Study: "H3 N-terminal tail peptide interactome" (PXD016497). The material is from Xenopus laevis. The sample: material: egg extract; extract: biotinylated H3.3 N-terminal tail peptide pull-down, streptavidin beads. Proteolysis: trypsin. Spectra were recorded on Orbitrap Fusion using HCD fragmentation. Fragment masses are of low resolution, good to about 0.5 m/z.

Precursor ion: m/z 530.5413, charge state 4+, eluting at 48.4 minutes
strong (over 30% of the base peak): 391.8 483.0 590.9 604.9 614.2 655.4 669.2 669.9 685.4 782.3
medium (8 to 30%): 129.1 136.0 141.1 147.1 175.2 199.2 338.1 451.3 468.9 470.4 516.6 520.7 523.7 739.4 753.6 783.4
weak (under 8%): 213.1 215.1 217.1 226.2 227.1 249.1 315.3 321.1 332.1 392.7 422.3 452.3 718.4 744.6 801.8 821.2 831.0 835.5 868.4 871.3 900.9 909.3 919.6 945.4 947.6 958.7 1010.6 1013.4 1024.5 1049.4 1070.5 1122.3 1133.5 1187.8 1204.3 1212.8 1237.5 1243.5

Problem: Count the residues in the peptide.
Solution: 18 residues.

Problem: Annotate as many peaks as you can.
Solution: 669.9 b12++, 483.0 b9++, 604.9 b11++, 614.2 y4, 391.8 y6++, 782.3 y6, 685.4 y5, 136.0 Y immonium, 753.6 b14++, 451.3 y3, 338.1 y2, 175.2 y1, 470.4 b4, 199.2 b2, 739.4 b6, 947.6 b9-NH3, 321.1 y2-NH3, 226.2 y3++

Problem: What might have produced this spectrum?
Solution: VVRDIRPGAPFEPAYIYR, probability 99%

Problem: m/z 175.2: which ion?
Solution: Peak at m/z 175.2, assigned y1: the last residue (R), charge 1+.

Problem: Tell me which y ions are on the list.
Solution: y1, y2, y3, y4, y5 and y6.

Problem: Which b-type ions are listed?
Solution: b2, b4, b6, b9, b11, b12 and b14.

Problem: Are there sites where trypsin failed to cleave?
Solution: Yes: after R3 (1 in all).